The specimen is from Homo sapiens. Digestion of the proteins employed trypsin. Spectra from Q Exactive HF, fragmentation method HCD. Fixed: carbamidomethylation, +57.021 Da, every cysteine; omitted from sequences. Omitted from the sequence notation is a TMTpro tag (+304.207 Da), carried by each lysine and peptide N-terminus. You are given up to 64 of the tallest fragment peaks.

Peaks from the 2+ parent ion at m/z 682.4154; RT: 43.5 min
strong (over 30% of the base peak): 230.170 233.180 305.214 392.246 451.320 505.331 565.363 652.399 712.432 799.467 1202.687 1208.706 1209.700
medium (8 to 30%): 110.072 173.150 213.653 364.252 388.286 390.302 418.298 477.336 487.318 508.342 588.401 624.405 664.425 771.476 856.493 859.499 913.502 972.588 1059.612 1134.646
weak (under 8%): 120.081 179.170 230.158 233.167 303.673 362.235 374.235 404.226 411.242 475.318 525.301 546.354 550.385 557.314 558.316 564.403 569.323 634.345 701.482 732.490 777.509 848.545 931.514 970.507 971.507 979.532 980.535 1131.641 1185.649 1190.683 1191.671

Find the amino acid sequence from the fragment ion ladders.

The precursor ion (m/z 682.4154, charge 2+) has a neutral mass of 1362.816 Da.

y-ion series, C-terminus onward, starting at 19.018 (water plus a proton):
y1 451.320: +432.302 = K(+304.21)
y2 508.342: +57.022 = G
y3 565.363: +57.021 = G
y4 712.432: +147.069 = F
y5 859.499: +147.067 = F
y6 972.588: +113.089 = L/I
Going from the last y ion to the whole peptide (MH+): 391.24 = S with the terminal +304.21

b series | from N-terminus | start H+ (1.007):
b1 392.246: +391.239 = S with the terminal +304.21
b2 505.331: +113.085 = L/I
b3 652.399: +147.068 = F
b4 799.467: +147.068 = F
b5 856.493: +57.026 = G
Subtracting water and the last b ion from MH+: 489.32 = perhaps G + K(+304.21) (order unknown)

Peptide matched to the spectrum: SLFFGGK, computed mass 1362.816 Da. Caveat: nothing in these steps tells L from I.

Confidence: almost certain
Fragment assignments:
392.246 → b(1)+
652.399 → b(3)+
565.363 → y(3)+
505.331 → b(2)+
712.432 → y(4)+
451.320 → y(1)+
305.214 → tag ion
799.467 → b(4)+
859.499 → y(5)+
508.342 → y(2)+
624.405 → a(3)+
477.336 → a(2)+
856.493 → b(5)+
972.588 → y(6)+
771.476 → a(4)+
364.252 → a(1)+
487.318 → b(2)-H2O+
120.081 → imm. F